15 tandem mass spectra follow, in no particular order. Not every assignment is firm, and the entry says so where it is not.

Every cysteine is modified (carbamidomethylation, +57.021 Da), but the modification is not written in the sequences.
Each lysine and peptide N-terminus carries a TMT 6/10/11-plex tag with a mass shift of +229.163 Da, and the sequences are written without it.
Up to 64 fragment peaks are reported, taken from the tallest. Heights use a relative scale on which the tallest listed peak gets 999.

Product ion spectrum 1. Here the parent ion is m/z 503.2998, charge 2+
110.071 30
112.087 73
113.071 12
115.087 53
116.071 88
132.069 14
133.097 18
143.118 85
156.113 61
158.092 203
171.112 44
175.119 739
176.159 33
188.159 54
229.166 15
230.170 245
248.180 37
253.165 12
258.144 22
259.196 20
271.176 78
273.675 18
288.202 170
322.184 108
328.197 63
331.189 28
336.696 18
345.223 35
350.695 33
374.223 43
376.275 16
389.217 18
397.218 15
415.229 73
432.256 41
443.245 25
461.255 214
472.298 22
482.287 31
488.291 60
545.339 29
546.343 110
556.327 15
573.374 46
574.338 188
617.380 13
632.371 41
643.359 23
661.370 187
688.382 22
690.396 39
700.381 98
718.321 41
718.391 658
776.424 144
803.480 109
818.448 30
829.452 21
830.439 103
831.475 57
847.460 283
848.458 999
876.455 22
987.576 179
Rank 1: GSSISGIR (95%)
Explained intensity: 58%
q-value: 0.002
Organism: Nematostella vectensis
What each peak is: imm. R-NH3 (112.087); internal GI-CO (143.118); y1-NH3 (158.092); internal GI (171.112); y1 (175.119); whole tag (230.170); internal ISG (258.144); a1 (259.196); y2-NH3 (271.176); y2 (288.202); y3-NH3 (328.197); y3 (345.223); b2 (374.223); y4-NH3 (415.229); y4 (432.256); b3-H2O (443.245); b3 (461.255); y5 (545.339); a4 (546.343); b4-H2O (556.327); b4 (574.338); y6 (632.371); b5-H2O (643.359); b5 (661.370); a6 (690.396); b6-H2O (700.381); b6 (718.391); a7 (803.480); b7 (831.475)

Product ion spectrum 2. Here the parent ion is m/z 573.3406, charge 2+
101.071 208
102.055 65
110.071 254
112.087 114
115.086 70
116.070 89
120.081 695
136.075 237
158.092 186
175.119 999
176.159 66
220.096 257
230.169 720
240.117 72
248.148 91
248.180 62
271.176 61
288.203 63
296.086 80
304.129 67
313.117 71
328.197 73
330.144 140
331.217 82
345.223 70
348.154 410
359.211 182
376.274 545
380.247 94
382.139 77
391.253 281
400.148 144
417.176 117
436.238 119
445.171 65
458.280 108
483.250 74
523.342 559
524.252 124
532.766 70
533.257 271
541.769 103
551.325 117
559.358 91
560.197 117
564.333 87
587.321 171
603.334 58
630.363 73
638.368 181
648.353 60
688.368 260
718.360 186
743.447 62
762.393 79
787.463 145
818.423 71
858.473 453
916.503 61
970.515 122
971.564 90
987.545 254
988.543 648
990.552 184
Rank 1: EVETLGIR (95%)
Explained intensity: 34%
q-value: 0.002
What each peak is: imm. E (102.055); imm. R-NH3 (112.087); y1-NH3 (158.092); y1 (175.119); whole tag (230.169); y2-NH3 (271.176); y2 (288.203); y3-NH3 (328.197); a1 (331.217); y3 (345.223); b1 (359.211); b2 (458.280); y5 (559.358); p-H2O 2+ (564.333); b3 (587.321); b4 (688.368); y7 (787.463); b6 (858.473); b7 (971.564)

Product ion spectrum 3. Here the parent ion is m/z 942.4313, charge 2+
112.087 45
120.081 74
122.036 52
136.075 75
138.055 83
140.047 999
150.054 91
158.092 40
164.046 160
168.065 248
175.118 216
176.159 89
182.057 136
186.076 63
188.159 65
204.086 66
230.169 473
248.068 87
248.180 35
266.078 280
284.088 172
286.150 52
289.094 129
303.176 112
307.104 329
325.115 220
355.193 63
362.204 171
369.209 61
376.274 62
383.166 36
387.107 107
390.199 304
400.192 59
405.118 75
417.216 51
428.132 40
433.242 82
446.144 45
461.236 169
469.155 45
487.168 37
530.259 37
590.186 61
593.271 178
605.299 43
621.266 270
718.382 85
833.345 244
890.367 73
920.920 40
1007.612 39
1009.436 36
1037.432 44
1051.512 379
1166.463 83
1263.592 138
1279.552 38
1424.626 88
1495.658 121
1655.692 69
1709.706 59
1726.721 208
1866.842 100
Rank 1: no confident match

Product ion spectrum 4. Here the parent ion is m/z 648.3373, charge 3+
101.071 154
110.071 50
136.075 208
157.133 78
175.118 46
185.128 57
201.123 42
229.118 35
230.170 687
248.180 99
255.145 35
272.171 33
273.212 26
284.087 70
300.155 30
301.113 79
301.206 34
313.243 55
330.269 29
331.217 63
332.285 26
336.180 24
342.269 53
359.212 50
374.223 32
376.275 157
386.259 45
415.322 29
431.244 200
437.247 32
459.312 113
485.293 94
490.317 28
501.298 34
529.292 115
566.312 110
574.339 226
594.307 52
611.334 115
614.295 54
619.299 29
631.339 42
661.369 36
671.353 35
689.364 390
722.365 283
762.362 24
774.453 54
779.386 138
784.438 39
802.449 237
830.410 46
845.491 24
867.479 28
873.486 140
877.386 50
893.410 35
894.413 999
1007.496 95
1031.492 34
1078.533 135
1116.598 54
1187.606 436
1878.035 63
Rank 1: unknown

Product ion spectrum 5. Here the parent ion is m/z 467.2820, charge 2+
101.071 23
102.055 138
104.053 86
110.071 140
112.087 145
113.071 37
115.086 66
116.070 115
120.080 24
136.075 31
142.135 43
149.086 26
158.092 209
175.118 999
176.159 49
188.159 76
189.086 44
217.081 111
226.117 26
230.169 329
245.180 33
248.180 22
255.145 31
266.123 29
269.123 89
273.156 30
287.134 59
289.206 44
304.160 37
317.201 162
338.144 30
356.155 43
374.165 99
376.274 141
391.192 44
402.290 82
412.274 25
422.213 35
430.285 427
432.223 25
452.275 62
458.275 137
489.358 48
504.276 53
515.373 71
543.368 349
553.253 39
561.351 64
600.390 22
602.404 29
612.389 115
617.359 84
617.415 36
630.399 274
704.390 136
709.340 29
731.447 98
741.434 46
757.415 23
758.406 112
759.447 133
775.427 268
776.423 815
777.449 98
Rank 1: no peptide assigned

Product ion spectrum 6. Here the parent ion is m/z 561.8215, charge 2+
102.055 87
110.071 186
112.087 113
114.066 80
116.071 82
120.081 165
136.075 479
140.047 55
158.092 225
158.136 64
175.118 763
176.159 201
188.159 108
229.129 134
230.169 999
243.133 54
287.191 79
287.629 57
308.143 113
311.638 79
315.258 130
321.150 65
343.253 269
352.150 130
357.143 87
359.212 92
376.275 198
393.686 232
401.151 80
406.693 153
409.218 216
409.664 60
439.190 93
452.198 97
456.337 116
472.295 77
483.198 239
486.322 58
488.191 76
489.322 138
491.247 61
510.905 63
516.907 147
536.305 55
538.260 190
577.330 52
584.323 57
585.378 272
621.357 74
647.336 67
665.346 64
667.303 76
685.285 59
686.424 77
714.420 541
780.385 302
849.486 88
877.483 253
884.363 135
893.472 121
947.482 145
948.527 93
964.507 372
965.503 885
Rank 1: LLEEAYR (55%) or something unlisted (45%)
What each peak is: imm. E (102.055); imm. R-NH3 (112.087); imm. Y (136.075); y1-NH3 (158.092); y1 (175.118); whole tag (230.169); a1 (315.258); b1 (343.253); y3 (409.218); b2 (456.337); y4 (538.260); b3 (585.378); y5 (667.303); a4 (686.424); b4 (714.420); y6 (780.385); b6 (948.527)

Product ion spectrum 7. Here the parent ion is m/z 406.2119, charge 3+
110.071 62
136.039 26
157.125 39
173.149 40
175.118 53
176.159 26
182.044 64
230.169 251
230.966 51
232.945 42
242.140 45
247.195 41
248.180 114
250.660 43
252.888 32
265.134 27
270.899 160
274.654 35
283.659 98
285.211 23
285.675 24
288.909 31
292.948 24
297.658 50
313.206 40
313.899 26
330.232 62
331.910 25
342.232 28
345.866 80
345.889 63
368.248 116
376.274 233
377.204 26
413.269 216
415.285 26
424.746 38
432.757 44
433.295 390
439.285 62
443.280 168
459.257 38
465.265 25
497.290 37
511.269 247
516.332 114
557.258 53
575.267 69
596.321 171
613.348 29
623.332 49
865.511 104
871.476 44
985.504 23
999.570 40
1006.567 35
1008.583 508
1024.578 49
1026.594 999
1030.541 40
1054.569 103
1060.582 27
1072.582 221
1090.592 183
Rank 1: unknown

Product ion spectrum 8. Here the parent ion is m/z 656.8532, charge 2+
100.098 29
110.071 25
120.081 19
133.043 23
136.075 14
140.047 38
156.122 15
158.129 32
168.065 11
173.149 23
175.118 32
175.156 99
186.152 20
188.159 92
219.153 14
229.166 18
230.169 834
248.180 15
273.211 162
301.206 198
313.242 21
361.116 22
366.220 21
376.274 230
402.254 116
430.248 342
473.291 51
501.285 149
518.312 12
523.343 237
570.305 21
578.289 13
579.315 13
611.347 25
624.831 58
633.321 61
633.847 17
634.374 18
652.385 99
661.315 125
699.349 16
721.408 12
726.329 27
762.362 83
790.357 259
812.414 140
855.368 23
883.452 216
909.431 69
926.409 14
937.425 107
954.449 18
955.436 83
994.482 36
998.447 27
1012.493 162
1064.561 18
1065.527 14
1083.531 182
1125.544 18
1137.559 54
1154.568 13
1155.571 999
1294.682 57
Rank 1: unassigned

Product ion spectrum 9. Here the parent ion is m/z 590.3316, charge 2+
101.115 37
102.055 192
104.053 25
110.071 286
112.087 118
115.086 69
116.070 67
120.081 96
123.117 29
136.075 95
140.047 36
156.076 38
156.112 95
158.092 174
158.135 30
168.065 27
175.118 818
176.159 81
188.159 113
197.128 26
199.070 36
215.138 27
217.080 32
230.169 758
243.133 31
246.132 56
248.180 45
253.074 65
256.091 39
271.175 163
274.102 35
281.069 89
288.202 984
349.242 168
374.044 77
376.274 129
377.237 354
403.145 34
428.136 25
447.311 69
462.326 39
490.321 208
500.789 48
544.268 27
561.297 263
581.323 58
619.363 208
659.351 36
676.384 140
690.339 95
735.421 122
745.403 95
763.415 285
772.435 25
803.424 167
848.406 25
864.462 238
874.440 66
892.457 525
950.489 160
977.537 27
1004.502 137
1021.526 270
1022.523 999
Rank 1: FIEGSEIR (95%)
Explained intensity: 66%
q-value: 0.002
Organism: Nematostella vectensis
What each peak is: imm. E (102.055); imm. R-NH3 (112.087); imm. F (120.081); y1-NH3 (158.092); y1 (175.118); internal SE-H2O (199.070); internal IE-CO (215.138); internal SE (217.080); whole tag (230.169); internal IE (243.133); internal EGS-H2O (256.091); y2-NH3 (271.175); internal EGS (274.102); y2 (288.202); a1 (349.242); b1 (377.237); internal EGSE (403.145); a2 (462.326); b2 (490.321); y5-NH3 (544.268); y5 (561.297); p-H2O 2+ (581.323); b3 (619.363); b4 (676.384); y6 (690.339); a5 (735.421); b5-H2O (745.403); b5 (763.415); y7 (803.424); a6 (864.462); b6-H2O (874.440); b6 (892.457)

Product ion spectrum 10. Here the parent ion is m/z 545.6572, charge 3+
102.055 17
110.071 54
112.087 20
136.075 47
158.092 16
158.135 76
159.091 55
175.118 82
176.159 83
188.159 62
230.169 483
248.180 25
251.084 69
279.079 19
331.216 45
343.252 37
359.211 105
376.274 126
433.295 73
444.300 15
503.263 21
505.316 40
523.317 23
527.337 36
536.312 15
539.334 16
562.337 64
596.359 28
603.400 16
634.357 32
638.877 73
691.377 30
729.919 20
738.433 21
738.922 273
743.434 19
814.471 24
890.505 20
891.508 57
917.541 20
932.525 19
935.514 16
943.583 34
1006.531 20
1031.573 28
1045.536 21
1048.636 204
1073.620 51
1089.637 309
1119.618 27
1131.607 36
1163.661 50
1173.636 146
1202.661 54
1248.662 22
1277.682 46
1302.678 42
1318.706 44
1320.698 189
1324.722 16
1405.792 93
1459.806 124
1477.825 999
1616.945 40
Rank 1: EIDKEEGK (99%)
Explained intensity: 28%
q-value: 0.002
Organism: Nematostella vectensis
What each peak is: imm. E (102.055); whole tag (230.169); a1 (331.216); b1 (359.211); y1 (376.274); y2 (433.295); a2 (444.300); y3 (562.337); y7 2+ (638.877); y4 (691.377); y5 (1048.636); b5 (1073.620); y6 (1163.661); b6 (1202.661)

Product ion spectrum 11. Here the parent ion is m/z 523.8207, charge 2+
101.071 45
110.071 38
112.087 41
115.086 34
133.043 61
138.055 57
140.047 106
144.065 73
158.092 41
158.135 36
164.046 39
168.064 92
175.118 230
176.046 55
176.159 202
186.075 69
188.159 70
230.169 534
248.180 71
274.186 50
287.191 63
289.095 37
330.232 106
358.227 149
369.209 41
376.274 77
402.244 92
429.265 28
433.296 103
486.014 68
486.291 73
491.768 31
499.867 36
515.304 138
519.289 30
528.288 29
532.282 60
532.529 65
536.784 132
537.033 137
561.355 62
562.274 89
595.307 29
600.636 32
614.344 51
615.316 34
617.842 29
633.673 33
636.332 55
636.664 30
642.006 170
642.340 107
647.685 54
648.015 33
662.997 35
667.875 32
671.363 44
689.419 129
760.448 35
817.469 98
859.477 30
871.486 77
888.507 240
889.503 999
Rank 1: AGANAGK (35%) or GAANAGK (5%) or something unlisted (60%)
The order of two neighbouring residues is in doubt.
What each peak is under the best match: whole tag (230.169); a2 (330.232); b2 (358.227); y1 (376.274); b3 (429.265); y2 (433.296); p-NH3 2+ (515.304); b5 (614.344); b6 (671.363)

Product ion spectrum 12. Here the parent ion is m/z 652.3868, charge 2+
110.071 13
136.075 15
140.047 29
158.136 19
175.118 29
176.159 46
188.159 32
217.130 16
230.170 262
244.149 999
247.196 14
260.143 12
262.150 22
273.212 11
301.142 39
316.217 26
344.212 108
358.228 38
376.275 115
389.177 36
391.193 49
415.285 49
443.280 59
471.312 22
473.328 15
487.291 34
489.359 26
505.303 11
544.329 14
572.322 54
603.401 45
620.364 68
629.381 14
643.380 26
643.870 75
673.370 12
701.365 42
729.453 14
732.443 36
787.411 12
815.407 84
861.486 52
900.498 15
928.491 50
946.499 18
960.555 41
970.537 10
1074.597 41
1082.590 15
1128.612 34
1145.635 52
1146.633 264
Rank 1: NVEENIK (95%)
Explained intensity: 37%
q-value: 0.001
Organism: Nematostella vectensis
What each peak is: whole tag (230.170); a1 (316.217); b1 (344.212); y1 (376.275); a2 (415.285); b2 (443.280); y2 (489.359); a3 (544.329); b3 (572.322); y3 (603.401); p-H2O 2+ (643.380); p-NH3 2+ (643.870); a4 (673.370); b4 (701.365); y4 (732.443); a5 (787.411); b5 (815.407); y5 (861.486); a6 (900.498); b6 (928.491); y6 (960.555)

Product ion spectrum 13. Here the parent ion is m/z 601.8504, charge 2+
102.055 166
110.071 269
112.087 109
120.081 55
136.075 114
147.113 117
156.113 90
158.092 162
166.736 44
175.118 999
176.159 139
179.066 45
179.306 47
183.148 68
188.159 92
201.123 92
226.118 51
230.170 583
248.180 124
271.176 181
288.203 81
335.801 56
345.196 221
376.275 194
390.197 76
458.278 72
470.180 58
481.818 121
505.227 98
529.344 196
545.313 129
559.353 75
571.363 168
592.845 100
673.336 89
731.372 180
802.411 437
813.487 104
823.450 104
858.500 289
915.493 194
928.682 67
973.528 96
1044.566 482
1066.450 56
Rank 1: DSLEGAIIR (95%)
Explained intensity: 57%
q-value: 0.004
Organism: Nematostella vectensis
What each peak is: imm. E (102.055); imm. R-NH3 (112.087); y1-NH3 (158.092); y1 (175.118); internal SL (201.123); whole tag (230.170); y2-NH3 (271.176); y2 (288.203); b1 (345.196); y5 (529.344); b3 (545.313); p-H2O 2+ (592.845); b5 (731.372); b6 (802.411); y8 (858.500); b7 (915.493)

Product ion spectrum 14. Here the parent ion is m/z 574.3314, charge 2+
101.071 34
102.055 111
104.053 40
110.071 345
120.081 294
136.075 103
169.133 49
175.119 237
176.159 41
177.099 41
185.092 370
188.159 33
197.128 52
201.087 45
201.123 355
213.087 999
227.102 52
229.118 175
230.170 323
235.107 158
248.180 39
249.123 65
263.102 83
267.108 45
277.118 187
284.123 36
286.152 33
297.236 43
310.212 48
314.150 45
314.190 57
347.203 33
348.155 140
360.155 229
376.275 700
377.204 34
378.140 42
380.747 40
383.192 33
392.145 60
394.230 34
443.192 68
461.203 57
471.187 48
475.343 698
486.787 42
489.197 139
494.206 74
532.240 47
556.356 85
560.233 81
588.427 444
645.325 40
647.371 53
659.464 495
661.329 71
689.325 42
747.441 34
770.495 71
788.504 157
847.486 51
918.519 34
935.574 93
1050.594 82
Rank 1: none found

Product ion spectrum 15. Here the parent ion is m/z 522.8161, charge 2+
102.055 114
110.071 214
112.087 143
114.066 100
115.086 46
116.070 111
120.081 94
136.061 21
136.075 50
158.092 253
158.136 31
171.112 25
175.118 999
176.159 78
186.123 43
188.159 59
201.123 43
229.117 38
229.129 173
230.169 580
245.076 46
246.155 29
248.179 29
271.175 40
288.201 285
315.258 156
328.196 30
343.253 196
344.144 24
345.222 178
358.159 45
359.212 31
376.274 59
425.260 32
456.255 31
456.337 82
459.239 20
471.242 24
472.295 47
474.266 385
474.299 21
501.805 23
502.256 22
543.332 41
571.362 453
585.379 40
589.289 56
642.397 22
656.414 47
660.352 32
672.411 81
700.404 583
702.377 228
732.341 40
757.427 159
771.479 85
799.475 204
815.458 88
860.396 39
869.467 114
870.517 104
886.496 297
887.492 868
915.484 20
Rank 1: ILDEVAR (90%)
Explained intensity: 62%
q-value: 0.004
Organism: Nematostella vectensis
What each peak is: imm. E (102.055); imm. R-NH3 (112.087); y1-NH3 (158.092); internal VA (171.112); y1 (175.118); internal LD-CO (201.123); internal LD (229.117); y2-NH3 (229.129); whole tag (230.169); internal DE (245.076); y2 (246.155); a1 (315.258); y3-NH3 (328.196); b1 (343.253); internal DEV (344.144); y3 (345.222); internal LDE (358.159); y4-H2O (456.255); b2 (456.337); y4 (474.266); b3 (571.362); y5 (589.289); a4 (672.411); b4 (700.404); y6 (702.377); a5 (771.479); b5 (799.475); b6 (870.517)

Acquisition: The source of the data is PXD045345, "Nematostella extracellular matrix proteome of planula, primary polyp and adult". The sample is from Nematostella vectensis. Enzyme used for proteolysis: trypsin. For these measurements the instrument was Q Exactive.